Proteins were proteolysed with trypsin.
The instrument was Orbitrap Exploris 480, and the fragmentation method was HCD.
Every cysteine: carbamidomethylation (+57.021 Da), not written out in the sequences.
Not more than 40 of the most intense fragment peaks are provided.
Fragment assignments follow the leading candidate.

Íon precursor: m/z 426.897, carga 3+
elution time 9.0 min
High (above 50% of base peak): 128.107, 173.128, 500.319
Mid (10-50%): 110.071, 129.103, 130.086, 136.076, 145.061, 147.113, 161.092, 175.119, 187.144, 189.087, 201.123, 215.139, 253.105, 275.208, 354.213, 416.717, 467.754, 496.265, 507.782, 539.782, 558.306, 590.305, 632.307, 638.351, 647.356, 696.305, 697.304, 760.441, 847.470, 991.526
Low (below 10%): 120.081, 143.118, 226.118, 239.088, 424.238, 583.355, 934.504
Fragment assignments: 147.113 y1, 275.208 y2, 500.319 y4, 647.356 y5, 760.441 y6, 847.470 y7, 424.238 y7++, 934.504 y8, 467.754 y8++, 991.526 y9, 496.265 y9++, 539.782 y10++, 590.305 y11++, 201.123 b2, 129.103 y1-H2O, 130.086 y1-NH3, 583.355 y5-CH4SO, 507.782 y10-CH4SO++, 558.306 y11-CH4SO++, 173.128 a2, 145.061 internal-SG, 161.092 internal-TS-CO, 189.087 internal-TS, 226.118 internal-PQ, 354.213 internal-PQK
Likeliest peptide: VTSGSSLM(ox)PQKK
Assignment confidence: confident
Modifications: oxidation on M8
Theoretical neutral mass: 1277.6649 Da
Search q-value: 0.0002
Observed mass: 1277.669 Da
Order taken from the database: P9-Q10